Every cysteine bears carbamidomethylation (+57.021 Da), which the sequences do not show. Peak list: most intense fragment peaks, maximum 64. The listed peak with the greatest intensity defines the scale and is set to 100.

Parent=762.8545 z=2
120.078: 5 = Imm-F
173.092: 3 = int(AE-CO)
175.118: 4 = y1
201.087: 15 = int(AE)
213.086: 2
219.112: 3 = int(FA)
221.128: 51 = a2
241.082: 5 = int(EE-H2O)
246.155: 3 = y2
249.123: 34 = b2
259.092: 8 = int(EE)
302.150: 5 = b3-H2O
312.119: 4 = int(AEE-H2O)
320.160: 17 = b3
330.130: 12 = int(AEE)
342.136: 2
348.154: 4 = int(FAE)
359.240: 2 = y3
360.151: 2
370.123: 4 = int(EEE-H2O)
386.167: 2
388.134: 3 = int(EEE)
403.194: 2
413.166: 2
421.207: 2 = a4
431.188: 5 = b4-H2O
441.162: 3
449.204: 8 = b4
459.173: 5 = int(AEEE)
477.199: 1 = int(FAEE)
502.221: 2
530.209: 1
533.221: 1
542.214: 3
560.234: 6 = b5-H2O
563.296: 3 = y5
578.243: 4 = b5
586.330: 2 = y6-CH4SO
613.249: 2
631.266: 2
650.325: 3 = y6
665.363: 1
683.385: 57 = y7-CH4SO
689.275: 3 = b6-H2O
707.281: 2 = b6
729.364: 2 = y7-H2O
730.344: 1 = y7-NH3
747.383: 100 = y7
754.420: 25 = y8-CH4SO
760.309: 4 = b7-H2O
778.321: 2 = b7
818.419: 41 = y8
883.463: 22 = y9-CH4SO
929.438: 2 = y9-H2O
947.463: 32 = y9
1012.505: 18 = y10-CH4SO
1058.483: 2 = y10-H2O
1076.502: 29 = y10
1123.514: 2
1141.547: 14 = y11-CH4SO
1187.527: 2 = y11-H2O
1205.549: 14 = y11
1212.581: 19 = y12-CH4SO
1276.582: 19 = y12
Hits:
- TFAEEEAPSGM[+15.9949]LAR	0.99
Modifications: oxidation on M11; Molecular formula: C64H101N17O24S; Monoisotopic mass: 1523.6926 Da; Precursor error: +1.2 ppm; Explained intensity: 96%; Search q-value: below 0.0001; Species: Sordaria macrospora; Precursor neutral mass: 1523.694 Da

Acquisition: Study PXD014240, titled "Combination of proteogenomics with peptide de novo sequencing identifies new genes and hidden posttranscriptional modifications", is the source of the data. Source species: Sordaria macrospora. Recorded for this sample: strain: R19027 (wild type); genotype: wild type; genome: PRJNA391581; material: mycelium; time: 7 days; medium: BMM liquid medium; method: trypsin digestion, pH 8. Digestion was done with trypsin.